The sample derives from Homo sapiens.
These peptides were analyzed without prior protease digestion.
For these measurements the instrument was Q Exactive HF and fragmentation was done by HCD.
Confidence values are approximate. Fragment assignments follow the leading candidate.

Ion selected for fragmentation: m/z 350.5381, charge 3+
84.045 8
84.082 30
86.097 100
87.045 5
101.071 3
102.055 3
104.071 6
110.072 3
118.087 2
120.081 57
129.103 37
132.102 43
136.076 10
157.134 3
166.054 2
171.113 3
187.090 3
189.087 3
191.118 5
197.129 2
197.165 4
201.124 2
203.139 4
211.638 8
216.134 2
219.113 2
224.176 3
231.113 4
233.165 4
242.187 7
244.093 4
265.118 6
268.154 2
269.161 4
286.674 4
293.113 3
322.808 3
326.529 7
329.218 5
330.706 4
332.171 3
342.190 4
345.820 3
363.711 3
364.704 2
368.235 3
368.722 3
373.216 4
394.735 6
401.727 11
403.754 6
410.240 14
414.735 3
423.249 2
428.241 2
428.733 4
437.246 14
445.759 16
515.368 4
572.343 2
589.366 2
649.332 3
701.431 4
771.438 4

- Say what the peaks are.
  132.102 y1 +L, 203.139 y2 +A, 242.187 b2 +KL, 329.218 b3 +S, 572.343 b5 +KD, 286.674 b5 2+, 224.176 b2-H2O, 342.190 b6-NH3 2+, 191.118 int. FA-CO, 201.124 int. LS, 216.134 int. SK, 219.113 int. FA, 244.093 int. DQ, 84.045 imm. Q-NH3, 84.082 imm. K-NH3, 86.097 imm. L/I, 101.071 imm. Q, 120.081 imm. F

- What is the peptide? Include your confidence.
  KLSKDQFAL, 98%

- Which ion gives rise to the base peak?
  What appears at m/z 86.097 is imm. L/I, namely the immonium ion of leucine or isoleucine.

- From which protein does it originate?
  Epidermal growth factor receptor substrate 15-like 1 (EPS15L1, Q9UBC2), residues 327 to 335; the same sequence is also encoded elsewhere (other genes: 1).

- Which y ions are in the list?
  y1 and y2.

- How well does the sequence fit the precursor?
  The calculated m/z comes out at 350.5378, for an error of +0.7 ppm.